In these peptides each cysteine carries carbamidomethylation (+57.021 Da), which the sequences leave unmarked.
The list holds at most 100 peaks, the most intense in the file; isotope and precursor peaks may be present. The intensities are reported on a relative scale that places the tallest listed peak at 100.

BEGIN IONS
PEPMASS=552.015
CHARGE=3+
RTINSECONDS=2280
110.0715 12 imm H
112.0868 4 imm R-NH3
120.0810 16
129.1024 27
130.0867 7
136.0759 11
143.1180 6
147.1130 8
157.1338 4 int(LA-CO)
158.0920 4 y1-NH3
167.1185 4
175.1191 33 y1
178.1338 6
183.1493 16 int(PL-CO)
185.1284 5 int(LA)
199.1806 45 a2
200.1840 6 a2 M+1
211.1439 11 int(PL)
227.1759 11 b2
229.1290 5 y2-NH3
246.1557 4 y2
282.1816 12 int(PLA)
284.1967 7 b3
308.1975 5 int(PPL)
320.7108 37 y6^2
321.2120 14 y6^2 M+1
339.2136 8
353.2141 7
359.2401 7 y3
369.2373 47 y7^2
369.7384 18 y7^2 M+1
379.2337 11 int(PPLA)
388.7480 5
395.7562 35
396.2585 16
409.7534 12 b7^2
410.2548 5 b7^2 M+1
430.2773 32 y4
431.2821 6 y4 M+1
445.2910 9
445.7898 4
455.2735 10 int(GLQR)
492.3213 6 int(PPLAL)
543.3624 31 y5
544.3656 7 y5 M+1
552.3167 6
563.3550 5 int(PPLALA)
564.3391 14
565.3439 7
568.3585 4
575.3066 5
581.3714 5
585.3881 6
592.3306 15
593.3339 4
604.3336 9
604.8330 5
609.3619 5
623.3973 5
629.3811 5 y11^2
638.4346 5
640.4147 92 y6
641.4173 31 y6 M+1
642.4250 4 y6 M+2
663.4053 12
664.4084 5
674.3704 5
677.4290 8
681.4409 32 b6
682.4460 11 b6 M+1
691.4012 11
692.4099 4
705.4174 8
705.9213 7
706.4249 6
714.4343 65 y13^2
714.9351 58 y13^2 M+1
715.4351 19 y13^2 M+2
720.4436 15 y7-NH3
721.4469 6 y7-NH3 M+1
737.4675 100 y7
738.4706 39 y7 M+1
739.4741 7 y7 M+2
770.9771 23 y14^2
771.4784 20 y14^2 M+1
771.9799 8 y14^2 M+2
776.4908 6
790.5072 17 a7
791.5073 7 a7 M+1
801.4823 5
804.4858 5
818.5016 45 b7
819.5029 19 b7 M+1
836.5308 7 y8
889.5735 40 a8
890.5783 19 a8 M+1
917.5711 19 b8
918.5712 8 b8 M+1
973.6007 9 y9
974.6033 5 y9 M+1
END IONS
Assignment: LLGLQRHVPPLALAR
ID confidence: confident
Monoisotopic mass: 1653.0202 Da
Share of listed intensity explained: 77%
Cleavages seen: 13 of 14
Precursor neutral mass: 1653.023 Da
Stretches of unproven order: Q5-R6

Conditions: Dissociation method: HCD. Origin: chemical peptide synthesis.